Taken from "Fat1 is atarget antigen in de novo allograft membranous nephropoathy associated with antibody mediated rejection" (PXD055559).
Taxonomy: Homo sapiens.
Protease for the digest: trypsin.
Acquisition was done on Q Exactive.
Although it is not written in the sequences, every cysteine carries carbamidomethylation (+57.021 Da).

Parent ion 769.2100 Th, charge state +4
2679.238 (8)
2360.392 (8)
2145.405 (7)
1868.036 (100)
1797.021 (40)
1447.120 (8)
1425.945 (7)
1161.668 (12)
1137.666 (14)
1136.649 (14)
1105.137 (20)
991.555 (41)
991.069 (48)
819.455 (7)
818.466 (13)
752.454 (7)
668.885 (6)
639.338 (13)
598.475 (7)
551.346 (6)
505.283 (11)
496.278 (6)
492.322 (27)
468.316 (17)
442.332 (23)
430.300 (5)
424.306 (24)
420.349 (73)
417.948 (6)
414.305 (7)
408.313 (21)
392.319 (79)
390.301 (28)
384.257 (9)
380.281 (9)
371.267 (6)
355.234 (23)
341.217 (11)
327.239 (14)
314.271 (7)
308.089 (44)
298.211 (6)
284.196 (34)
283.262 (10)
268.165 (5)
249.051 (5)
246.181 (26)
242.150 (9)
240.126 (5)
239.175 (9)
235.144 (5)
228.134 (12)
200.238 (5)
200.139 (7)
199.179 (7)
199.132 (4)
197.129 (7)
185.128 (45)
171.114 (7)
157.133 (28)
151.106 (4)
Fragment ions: 246.181 y2 +KV; 492.322 y4 +FV; 1136.649 y10; 1797.021 y16; 1868.036 y17 +A; 991.069 y18 2+ +L; 185.128 b2 +LA; 284.196 b3 +V; 355.234 b4 +A; 468.316 b5 +I; 327.239 y3-H2O; 157.133 a2; 242.150 int. AVA; 298.211 int. AIL; 341.217 int. INL
Assignment: LAVAILTAINLLAYVADLVHSAHLVFVKV
Match probability: 90%
Modifications: none | Elemental formula: C147H241N35O36 | Mass error: +0.2 ppm | Intensity explained: 41% | Backbone bonds with an ion: 10 of 28 | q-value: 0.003 | Protein match: Myeloid-associated differentiation marker (MYADM, Q96S97) | Location: 294-322 | Species: Homo sapiens | Order not shown by the fragments: L1-A2, L6-L11, Y14-V19, H20-V25, F26-V27, K28-V29